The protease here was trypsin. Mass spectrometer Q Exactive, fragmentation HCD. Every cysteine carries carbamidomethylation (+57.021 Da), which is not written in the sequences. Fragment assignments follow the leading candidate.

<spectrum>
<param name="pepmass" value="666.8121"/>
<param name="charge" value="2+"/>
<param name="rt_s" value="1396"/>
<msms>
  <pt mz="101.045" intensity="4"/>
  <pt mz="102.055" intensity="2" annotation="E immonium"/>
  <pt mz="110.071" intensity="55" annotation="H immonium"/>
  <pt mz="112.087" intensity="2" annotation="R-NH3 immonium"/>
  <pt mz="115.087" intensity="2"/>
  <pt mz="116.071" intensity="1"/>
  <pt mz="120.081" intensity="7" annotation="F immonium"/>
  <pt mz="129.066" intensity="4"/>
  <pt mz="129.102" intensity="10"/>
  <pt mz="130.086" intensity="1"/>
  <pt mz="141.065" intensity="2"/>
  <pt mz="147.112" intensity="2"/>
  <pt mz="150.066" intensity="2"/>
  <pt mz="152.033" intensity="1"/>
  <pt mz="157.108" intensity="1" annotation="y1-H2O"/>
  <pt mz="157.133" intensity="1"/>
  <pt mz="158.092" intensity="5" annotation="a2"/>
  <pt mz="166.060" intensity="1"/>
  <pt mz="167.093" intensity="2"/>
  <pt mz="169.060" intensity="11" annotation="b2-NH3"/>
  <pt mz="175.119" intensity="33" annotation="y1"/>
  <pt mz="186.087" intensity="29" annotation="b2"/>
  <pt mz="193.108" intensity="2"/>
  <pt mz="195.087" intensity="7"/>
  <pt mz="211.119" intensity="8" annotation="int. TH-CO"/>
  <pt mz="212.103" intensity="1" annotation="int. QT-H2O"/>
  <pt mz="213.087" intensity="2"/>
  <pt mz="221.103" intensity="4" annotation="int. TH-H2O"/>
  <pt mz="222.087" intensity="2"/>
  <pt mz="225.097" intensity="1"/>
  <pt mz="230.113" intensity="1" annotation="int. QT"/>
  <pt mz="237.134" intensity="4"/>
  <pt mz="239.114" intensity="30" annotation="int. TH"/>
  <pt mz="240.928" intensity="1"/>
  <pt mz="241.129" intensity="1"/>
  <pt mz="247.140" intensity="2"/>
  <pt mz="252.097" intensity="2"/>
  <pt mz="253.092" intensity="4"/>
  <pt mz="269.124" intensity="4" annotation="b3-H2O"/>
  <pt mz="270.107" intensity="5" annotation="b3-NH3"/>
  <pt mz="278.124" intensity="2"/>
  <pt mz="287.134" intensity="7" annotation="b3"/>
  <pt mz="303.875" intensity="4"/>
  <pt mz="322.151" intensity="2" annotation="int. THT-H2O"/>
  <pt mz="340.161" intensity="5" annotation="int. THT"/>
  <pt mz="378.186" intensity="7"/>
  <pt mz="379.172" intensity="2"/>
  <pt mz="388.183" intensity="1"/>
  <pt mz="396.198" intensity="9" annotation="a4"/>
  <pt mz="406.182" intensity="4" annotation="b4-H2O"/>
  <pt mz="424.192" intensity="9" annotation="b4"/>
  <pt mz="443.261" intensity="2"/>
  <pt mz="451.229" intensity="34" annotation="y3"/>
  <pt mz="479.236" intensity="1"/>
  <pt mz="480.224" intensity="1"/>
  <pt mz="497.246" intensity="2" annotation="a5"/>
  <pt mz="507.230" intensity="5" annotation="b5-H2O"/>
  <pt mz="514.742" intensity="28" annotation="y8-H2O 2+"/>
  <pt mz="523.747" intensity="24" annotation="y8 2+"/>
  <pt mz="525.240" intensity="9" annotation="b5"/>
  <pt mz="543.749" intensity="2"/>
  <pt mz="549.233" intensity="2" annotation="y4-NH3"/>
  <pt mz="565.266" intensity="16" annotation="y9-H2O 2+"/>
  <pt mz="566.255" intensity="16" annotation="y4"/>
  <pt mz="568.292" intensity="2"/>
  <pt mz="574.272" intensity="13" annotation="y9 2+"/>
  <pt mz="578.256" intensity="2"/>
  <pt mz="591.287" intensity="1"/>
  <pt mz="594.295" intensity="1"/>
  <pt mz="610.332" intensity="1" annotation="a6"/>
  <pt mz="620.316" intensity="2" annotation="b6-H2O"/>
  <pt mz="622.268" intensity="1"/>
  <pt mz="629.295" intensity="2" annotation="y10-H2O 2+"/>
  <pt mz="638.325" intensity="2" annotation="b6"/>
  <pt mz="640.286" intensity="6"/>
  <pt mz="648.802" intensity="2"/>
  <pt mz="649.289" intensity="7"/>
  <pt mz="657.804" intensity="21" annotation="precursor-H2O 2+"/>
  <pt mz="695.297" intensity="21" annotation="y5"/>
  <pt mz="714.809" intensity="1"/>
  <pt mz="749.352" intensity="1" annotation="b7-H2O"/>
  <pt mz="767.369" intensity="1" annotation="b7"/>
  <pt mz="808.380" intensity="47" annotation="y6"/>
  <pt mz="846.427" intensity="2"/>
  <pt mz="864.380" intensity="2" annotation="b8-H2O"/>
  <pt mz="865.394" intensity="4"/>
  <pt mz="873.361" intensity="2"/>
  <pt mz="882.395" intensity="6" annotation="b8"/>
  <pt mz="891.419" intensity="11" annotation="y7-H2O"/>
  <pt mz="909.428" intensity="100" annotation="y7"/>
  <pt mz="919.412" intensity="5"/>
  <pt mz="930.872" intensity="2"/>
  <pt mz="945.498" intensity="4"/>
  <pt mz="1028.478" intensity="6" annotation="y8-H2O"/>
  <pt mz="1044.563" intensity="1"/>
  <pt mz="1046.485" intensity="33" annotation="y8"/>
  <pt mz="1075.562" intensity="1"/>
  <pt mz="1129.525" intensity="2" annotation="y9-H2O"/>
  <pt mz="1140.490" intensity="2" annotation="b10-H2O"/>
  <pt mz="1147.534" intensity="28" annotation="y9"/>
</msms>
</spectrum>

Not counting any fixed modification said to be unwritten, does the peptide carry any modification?
Yes, it is modified: deamidation on Q10.

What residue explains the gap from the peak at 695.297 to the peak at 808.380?
The distance between the peaks is 113.083, which fits the residue mass of leucine or isoleucine (L/I), 113.084.

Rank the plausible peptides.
{"GQTHTLEDFQ(+0.98)R": 0.98}

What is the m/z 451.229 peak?
It is y3 at m/z 451.229: the last 3 residues (FQR), charge 1+.

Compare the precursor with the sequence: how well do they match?
Calc. m/z 666.8126, error -0.7 ppm.